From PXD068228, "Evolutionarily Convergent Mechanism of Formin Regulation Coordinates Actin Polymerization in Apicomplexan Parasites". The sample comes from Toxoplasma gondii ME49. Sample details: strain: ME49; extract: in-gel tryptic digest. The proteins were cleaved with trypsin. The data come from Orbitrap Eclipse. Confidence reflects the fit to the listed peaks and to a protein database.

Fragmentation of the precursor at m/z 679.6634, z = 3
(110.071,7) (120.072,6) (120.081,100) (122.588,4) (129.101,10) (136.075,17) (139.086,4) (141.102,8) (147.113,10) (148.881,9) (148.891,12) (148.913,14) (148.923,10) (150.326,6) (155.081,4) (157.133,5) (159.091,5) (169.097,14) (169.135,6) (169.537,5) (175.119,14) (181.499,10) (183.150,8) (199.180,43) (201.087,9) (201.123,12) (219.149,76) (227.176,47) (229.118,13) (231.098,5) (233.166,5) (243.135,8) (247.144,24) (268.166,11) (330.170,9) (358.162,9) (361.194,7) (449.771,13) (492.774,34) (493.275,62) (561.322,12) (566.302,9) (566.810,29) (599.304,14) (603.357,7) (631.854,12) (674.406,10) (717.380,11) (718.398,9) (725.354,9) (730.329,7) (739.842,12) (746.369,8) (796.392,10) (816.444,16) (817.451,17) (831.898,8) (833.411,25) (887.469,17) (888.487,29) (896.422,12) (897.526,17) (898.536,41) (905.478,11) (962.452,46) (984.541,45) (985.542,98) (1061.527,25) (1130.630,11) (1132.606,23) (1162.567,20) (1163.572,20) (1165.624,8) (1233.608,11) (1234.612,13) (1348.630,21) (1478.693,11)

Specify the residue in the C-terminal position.
Arginine (R).

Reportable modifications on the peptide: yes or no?
No modifications to list.

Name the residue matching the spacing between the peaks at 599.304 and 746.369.
Subtraction gives 147.065, which matches the residue mass of phenylalanine (F) (147.068).

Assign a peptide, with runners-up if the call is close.
FVEALEDATVESFTHWR (confident)

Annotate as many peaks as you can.
immonium F (120.081) | a_2 (219.149) | y_7 (962.452) | y_6 (833.411) | y_8 (1061.527) | b_2 (247.144) | y_11 (1348.630) | y_9 isotope (1163.572) | y_9 (1162.567) | y_1 (175.119) | y_4 (599.304) | y_10 isotope (1234.612) | y_10 (1233.608) | int(LED) (358.162) | y_5 (746.369) | immonium H (110.071) | y_12-H2O^2 (730.329) | y_2 (361.194) | immonium W (159.091)